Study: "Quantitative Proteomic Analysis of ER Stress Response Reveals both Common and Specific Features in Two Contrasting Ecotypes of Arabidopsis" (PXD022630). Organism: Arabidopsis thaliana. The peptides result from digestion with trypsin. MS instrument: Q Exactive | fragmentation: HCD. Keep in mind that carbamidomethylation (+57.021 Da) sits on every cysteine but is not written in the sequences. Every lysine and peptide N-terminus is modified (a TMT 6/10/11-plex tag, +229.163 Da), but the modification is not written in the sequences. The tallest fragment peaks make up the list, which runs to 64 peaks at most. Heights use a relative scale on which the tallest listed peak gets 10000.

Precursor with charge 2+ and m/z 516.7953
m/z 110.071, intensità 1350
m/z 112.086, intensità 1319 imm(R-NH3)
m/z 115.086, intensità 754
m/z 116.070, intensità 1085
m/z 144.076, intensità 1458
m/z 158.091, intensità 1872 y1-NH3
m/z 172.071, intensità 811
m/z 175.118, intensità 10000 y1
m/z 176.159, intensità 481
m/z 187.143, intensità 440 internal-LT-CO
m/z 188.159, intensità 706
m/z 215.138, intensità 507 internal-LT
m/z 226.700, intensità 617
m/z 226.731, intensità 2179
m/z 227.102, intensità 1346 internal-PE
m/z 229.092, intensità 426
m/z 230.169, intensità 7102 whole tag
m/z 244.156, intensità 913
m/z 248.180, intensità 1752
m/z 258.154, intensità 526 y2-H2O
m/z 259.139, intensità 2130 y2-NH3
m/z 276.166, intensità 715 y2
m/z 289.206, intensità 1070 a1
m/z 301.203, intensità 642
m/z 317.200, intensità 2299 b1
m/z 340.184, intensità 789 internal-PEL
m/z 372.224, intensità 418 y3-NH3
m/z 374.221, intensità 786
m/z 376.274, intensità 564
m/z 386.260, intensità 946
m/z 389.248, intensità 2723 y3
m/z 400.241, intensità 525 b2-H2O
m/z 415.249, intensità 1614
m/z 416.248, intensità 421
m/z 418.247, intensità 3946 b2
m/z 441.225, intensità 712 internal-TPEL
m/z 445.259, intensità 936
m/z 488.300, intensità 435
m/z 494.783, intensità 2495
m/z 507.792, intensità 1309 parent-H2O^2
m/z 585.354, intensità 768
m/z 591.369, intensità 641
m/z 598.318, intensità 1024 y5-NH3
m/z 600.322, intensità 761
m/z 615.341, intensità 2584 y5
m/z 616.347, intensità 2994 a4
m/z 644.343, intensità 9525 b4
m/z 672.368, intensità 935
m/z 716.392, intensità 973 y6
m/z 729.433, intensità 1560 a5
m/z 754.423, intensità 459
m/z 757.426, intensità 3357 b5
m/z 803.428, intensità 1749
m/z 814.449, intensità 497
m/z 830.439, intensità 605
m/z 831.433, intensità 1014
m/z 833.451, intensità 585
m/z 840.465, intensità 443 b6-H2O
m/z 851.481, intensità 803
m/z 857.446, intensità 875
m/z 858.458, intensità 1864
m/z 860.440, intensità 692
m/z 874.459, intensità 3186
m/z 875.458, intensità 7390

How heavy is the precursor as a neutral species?
A neutral mass of 1031.576 Da follows from (m/z − 1.00728) × 2.

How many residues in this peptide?
Residues: 7.

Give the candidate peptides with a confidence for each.
STPELTR
Confidence: almost certain, 99%
Close rivals: none found